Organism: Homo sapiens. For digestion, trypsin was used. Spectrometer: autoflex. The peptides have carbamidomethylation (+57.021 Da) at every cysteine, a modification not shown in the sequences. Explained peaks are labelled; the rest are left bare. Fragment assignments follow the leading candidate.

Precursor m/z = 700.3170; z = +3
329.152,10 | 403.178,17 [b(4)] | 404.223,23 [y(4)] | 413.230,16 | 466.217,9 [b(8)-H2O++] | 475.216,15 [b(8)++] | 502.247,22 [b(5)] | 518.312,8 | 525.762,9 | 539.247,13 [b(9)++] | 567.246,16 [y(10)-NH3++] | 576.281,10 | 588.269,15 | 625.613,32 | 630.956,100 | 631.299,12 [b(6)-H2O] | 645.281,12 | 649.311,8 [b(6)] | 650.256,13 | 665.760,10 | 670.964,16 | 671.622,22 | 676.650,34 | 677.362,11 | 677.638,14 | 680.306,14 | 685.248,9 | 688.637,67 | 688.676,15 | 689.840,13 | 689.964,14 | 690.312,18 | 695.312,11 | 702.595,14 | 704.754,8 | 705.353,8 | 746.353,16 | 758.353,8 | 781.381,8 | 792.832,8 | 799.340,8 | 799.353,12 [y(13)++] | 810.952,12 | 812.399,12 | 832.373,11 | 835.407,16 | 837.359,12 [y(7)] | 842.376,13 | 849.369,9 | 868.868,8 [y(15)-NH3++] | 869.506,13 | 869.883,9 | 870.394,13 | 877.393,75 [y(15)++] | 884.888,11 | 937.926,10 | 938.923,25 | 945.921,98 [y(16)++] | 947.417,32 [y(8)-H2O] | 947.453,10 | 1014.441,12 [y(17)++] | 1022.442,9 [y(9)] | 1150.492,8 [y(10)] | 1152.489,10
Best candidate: AHHGVFYHQGQCCIAASR
Estimated confidence: high
Competing matches: nothing close
Calculated mass: 2097.9374 Da
Error: -3.9 ppm
Matched intensity: 35%
Backbone bonds with an ion: 10 of 17
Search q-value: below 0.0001
Measured neutral mass: 2097.929 Da
Residues the ladder does not order: Y7-H8, G10-Q11, C12-I14, A15-R18